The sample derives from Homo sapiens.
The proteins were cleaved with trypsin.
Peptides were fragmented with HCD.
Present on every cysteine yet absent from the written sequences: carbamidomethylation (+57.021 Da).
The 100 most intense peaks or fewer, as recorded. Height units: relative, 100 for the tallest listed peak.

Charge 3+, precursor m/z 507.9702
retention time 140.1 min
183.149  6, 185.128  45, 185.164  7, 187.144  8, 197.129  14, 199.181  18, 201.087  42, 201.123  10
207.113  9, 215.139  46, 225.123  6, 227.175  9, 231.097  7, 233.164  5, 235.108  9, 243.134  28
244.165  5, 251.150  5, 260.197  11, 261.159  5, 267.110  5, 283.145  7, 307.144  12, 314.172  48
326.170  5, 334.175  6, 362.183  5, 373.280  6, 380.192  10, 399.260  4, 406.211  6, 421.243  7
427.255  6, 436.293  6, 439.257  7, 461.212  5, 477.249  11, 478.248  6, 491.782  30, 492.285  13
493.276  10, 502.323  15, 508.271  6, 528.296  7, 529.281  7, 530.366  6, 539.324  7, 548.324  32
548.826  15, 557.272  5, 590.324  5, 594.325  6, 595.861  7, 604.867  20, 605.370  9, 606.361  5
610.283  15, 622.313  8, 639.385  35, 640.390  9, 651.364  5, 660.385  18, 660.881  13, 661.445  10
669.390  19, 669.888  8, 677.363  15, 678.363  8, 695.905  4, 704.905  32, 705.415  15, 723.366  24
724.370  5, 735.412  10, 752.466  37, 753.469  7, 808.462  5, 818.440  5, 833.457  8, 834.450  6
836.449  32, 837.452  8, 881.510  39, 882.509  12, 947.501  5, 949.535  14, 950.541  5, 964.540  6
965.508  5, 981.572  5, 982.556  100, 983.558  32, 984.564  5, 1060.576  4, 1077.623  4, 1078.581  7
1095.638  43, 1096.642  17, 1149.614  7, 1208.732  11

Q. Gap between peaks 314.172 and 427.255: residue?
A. The gap comes to 113.083. The residue that fits is leucine or isoleucine (L/I), residue mass 113.084.

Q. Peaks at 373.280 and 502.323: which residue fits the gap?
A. A difference of 129.043 is observed; it matches glutamine (Q) with deamidation, residue mass 129.043.

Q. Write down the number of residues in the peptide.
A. It has 13 residues.

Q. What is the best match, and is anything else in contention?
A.
- IAELLTELHQ(deam)LIK, 99%

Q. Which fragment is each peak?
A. 260.197 = y2 +IK, 373.280 = y3 +L, 187.144 = y3^2, 502.323 = y4 +Q(deam), 639.385 = y5 +H, 752.466 = y6 +L, 881.510 = y7 +E, 982.556 = y8 +T, 491.782 = y8^2, 1095.638 = y9 +L, 548.324 = y9^2, 1208.732 = y10 +L, 604.867 = y10^2, 669.390 = y11^2 +E, 704.905 = y12^2 +A, 185.128 = b2 +IA, 314.172 = b3 +E, 427.255 = b4 +L, 1149.614 = b10, 964.540 = y8-18, 1077.623 = y9-18, 539.324 = y9-18^2, 595.861 = y10-18^2, 660.385 = y11-18^2, 695.905 = y12-18^2, 399.260 = a4, 197.129 = int LT-18, 199.181 = int LL-28, 201.087 = int AE, 215.139 = int LT, 225.123 = int EL-18, 227.175 = int LL, 231.097 = int TE, 243.134 = int EL, 251.150 = int LH, 267.110 = int HQ(deam), 362.183 = int ELH-18, 380.192 = int ELH, 493.276 = int LHQ(deam)L, 492.285 = y8^2 M+1, 548.826 = y9^2 M+1, 605.370 = y10^2 M+1, 640.390 = y5 M+1, 660.881 = y11-18^2 M+1, 669.888 = y11^2 M+1, 753.469 = y6 M+1, 882.509 = y7 M+1, 983.558 = y8 M+1, 984.564 = y8 M+2, 1096.642 = y9 M+1